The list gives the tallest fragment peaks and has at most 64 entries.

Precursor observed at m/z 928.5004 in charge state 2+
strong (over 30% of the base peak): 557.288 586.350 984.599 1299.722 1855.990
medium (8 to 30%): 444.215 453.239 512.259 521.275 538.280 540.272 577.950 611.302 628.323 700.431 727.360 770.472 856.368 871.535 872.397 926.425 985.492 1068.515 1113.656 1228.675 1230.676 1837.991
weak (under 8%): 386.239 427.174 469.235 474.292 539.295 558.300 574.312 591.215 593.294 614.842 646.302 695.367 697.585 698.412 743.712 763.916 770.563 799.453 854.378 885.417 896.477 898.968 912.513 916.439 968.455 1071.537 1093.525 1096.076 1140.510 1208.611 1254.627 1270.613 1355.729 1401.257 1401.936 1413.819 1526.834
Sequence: TLDNLADELTAILSAPAK
Conf.: confident, 99%
Molecular formula: C81H138N20O29
Calculated monoisotopic mass: 1854.9939 Da
Mass error: -4.1 ppm
Protein: Guanylate-binding protein 6 (GBP6, Q6ZN66)
Protein's organism: Homo sapiens
Labelled peaks: precursor (1855.990); y13 (1299.722); b5 (557.288); y6 (586.350); y10 (984.599); b6 (628.323); y9 (871.535); y12 (1228.675); y8 (770.472); b5-NH3 (540.272); b8 (872.397); b6-NH3 (611.302); b4 (444.215); b9 (985.492); b10-H2O (1068.515); y11 (1113.656); y4 (386.239); b9-NH3 (968.455); y15++ (763.916); y15 (1526.834); b8-H2O (854.378); y12++ (614.842); b4-NH3 (427.174)

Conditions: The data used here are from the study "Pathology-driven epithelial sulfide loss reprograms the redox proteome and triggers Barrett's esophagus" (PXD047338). Sampled organism(s): Homo sapiens. Recorded for this sample: material: esophageal biopsy. Protein digestion was performed with trypsin. Data acquired on timsTOF Pro 2.